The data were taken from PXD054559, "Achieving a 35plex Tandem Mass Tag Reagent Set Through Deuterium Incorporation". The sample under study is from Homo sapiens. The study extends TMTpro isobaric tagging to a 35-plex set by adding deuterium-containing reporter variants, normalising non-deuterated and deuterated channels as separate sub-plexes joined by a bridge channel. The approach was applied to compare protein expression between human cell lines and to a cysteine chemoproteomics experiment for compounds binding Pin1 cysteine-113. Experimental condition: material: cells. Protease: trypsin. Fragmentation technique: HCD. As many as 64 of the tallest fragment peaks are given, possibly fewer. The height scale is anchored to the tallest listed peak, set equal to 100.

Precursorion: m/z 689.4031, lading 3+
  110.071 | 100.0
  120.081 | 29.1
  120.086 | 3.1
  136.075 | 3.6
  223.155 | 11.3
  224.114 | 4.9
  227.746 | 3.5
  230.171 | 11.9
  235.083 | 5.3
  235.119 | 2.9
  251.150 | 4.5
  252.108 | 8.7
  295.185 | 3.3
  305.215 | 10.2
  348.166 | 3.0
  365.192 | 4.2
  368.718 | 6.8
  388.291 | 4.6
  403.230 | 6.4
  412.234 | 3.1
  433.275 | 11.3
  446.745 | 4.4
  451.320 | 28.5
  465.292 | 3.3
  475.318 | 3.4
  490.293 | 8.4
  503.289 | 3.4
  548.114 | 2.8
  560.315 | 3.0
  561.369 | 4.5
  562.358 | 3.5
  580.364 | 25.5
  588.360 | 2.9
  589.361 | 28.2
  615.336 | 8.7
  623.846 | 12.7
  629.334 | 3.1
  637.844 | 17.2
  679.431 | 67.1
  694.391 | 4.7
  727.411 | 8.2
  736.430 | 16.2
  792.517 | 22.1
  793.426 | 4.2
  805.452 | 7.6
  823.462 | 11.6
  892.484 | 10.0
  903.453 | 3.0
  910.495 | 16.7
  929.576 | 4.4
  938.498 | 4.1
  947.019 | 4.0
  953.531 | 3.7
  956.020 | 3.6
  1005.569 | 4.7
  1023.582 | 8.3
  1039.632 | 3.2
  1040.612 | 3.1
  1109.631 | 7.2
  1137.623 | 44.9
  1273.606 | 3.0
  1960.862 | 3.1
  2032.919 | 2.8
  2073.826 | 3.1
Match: (+304.21)-QGVFSSLNHIVEK(+304.21)
Reliability: firm
Calculated monoisotopic mass: 2065.1817 Da
Precursor error: +2.8 ppm
Explained intensity: 78%
Cleavages seen: 12 of 12
Order not fixed by the main ion series: none
Explained peaks: 110.071 imm H; 679.431 y3; 1137.623 b8; 120.081 imm F; 451.320 y1; 589.361 b3; 580.364 y2; 792.517 y4; 637.844 b9 2+; 910.495 b6; 736.430 b4; 823.462 b5; 223.155 int. HI-CO; 433.275 b1; 305.215 tag ion; 892.484 b6-H2O; 252.108 int. NH; 490.293 b2; 1023.582 b7; 805.452 b5-H2O; 1109.631 a8; 224.114 int. NH-CO; 694.391 b10 2+; 1005.569 b7-H2O; 561.369 a3; 251.150 int. HI; 929.576 y5; 365.192 int. LNH; 562.358 y2-H2O; 465.292 y5 2+; 629.334 b9-NH3 2+